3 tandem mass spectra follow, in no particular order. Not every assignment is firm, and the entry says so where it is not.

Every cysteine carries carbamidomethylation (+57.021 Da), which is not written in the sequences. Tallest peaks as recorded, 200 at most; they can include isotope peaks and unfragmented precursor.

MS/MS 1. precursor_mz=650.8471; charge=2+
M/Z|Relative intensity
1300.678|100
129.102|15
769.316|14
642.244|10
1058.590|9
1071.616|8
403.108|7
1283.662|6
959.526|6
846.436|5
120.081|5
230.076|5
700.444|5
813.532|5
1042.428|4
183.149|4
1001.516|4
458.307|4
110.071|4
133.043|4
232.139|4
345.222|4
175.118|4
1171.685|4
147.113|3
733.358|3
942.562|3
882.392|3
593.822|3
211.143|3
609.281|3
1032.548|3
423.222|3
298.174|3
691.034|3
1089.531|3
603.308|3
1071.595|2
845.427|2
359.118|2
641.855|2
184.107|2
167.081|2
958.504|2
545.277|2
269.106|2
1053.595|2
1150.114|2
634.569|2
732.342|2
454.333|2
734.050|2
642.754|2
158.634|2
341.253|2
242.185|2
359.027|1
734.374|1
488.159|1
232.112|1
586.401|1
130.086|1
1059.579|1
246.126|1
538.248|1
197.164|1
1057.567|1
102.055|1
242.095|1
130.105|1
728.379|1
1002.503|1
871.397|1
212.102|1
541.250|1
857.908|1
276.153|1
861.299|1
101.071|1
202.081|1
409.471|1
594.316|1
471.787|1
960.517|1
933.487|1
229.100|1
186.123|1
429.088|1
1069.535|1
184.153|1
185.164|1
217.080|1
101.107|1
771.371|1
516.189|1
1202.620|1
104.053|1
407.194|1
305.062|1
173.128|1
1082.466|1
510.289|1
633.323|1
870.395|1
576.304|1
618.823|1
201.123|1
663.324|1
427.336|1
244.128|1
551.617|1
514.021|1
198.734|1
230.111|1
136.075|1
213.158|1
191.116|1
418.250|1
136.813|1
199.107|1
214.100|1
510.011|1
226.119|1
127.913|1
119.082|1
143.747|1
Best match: NDEELNKLLGR
Probability correct: 99%
Modified residues: none | Mass error: +1.1 ppm | Cleavages seen: 10 of 10 | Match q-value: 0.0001 | Residues the ladder does not order: none
Assignments:
* 101.11 = imm K
* 102.06 = imm E
* 175.12 = y1
* 202.08 = a2
* 230.08 = b2
* 232.14 = y2
* 345.22 = y3
* 359.12 = b3
* 458.31 = y4
* 471.79 = y8++
* 488.16 = b4
* 586.40 = y5
* 593.82 = y10++
* 700.44 = y6
* 813.53 = y7
* 942.56 = y8
* 1053.60 = y9-H2O
* 1071.62 = y9
* 1300.68 = p

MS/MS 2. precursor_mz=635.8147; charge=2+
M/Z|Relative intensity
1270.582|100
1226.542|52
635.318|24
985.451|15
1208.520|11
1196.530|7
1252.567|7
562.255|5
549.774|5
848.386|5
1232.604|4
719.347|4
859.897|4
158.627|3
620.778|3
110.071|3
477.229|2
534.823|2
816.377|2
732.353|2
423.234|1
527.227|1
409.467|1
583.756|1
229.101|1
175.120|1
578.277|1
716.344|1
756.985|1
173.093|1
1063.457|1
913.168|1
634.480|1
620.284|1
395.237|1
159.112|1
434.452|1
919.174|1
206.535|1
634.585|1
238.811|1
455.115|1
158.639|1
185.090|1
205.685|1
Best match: TAIHEVMEQGR
Probability correct: 90%
Modified residues: none | Mass error: +1.0 ppm | Cleavages seen: 6 of 10 | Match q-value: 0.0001 | Residues the ladder does not order: T1-A2, M7-G10
Assignments:
* 110.07 = imm H
* 173.09 = b2
* 175.12 = y1
* 395.24 = a4
* 423.23 = b4
* 549.77 = y9++
* 620.28 = y5
* 719.35 = y6
* 848.39 = y7
* 985.45 = y8

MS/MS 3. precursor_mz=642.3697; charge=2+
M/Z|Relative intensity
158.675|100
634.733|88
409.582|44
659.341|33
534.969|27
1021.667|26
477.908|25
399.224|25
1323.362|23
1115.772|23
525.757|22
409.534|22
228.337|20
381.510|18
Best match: IDGLLIDQIQR
Probability correct: 60%
Assignments:
* 399.22 = b4
* 659.34 = y5

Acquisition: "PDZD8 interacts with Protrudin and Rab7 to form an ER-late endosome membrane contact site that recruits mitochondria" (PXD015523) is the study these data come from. Sampled organism(s): Homo sapiens. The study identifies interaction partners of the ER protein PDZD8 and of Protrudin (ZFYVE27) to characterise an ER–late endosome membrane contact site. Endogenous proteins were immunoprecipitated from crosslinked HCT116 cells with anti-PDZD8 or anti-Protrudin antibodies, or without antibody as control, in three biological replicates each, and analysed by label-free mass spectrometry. Digest: trypsin. Instrument: Q Exactive Plus. Note that fragments of known charge are reported as if singly charged.